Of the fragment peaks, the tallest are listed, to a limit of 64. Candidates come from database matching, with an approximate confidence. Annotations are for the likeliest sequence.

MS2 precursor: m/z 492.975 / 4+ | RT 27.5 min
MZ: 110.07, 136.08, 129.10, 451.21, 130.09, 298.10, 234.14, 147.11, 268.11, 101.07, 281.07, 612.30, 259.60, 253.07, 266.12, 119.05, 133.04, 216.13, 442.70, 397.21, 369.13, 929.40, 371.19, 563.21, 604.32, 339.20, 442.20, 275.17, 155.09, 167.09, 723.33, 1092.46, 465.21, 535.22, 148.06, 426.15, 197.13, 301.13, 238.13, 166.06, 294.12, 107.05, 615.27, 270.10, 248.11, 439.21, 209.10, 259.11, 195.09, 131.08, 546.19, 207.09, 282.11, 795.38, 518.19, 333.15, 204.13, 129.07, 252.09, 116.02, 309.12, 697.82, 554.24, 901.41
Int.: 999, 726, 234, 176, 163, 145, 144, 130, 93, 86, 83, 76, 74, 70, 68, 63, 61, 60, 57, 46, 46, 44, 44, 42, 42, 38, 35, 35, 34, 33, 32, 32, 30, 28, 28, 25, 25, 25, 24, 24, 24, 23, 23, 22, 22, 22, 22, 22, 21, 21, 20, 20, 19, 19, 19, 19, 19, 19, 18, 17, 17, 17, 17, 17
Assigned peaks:
- 147.11: y1+
- 234.14: y2+
- 397.21: y3+
- 612.30: y6+
- 439.21: y8++
- 298.10: b2+
- 369.13: b3+
- 426.15: b4+
- 563.21: b5+
- 282.11: b5++
- 929.40: b9+
- 465.21: b9++
- 1092.46: b10+
- 615.27: b11++
- 129.10: y1-H2O+
- 130.09: y1-NH3+
- 216.13: y2-H2O+
- 723.33: y7-NH3+
- 133.04: a1+
- 270.10: a2+
- 535.22: a5+
- 901.41: a9+
- 129.07: internal-AG
- 167.09: internal-GH-CO
- 195.09: internal-GH
- 209.10: internal-HA
- 238.13: internal-HQ-CO
- 266.12: internal-HQ
- 301.13: internal-YH
- 101.07: imm(Q)
- 110.07: imm(H)
- 136.08: imm(Y)
Sequence: C[+57.0215]HAGHLN[-17.0265]GVYHQGGTYSK
ID confidence: 70%
Other contenders: other, probability 30%

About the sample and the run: The origin of the sample is Mus musculus. Citrated plasma diluted, heparin affinity chromatography, 2 M NaCl eluate adsorbed on StrataClean beads, on-bead trypsin digestion, yeast enolase spike; nanoLC C18 2 h gradient, Q Exactive top10 data-dependent acquisition, Top3 label-free quantification. The proteins were cleaved with trypsin. Instrument | Q Exactive.